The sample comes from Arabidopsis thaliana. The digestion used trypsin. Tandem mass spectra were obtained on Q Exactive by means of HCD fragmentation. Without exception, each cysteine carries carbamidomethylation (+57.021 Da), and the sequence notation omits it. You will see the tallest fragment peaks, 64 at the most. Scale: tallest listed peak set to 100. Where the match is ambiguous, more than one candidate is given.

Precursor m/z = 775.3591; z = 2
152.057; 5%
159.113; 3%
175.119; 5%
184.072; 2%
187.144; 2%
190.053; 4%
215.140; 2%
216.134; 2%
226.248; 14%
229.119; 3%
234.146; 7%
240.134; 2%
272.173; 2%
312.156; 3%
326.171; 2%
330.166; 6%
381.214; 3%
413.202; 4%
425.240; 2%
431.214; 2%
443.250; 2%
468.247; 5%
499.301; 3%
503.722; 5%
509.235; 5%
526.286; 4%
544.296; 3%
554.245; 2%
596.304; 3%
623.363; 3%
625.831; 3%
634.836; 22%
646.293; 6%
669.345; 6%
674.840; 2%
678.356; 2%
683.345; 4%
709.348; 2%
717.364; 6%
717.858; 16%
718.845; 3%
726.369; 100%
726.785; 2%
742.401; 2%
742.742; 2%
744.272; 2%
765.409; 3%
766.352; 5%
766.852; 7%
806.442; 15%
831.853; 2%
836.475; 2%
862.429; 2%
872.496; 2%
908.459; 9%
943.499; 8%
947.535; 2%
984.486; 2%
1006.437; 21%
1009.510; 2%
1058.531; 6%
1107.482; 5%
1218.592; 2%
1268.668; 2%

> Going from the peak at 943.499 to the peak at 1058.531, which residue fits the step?
For a gap of 115.032, the match is aspartate (D), with residue mass 115.027.

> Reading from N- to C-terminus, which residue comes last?
Lysine, written K.

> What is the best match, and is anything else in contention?
  NS[Phospho]PIDHPLQSFSK - 99%

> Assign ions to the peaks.
184.072: b2-H3PO4, 216.134: y2-H2O, 229.119: internal ID, 234.146: y2, 326.171: internal PID, 381.214: y3, 468.247: y4, 509.235: b5-H3PO4, 596.304: y5, 625.831: y11-H2O++, 634.836: y11++, 646.293: b6-H3PO4, 669.345: y12-H3PO4++, 726.369: prec-H3PO4++, 744.272: b6, 766.352: prec-H2O++, 766.852: prec-H2O++ 13C, 806.442: y7, 943.499: y8, 984.486: b9-H3PO4, 1058.531: y9, 1218.592: b11-H3PO4, 1268.668: y11

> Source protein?
Protein MEI2-like 3 (ML3, Q9SVV9), residues 365 to 377 (shared; other genes: 2).

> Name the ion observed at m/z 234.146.
Ion: y2. m/z: 234.146. Corresponds to the last 2 residues (SK), charge 1+.

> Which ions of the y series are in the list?
y2, y3, y4, y5, y7, y8, y9 and y11.

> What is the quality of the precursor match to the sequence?
Calculated m/z 775.3560 implies an error of +4.0 ppm.